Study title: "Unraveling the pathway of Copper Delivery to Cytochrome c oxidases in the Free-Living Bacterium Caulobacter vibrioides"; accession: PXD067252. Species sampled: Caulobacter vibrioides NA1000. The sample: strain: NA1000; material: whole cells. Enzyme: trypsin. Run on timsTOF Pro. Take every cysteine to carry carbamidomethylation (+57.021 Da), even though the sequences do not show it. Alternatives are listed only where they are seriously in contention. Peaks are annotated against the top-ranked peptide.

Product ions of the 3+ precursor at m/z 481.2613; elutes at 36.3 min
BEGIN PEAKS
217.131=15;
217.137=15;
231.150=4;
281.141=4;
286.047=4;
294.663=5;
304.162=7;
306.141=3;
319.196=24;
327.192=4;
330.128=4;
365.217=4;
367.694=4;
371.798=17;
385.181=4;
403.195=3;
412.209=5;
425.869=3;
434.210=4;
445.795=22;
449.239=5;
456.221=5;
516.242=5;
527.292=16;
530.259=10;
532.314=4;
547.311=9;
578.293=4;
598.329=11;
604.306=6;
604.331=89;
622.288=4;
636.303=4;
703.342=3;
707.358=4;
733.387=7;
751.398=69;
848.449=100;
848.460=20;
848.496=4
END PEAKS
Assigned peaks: {"y3 +ATK": 319.20, "y5 +AH": 527.29, "y6 +A": 598.33, "b5-H2O": 456.22}
ID: APAFSALWAAHATK [0.60]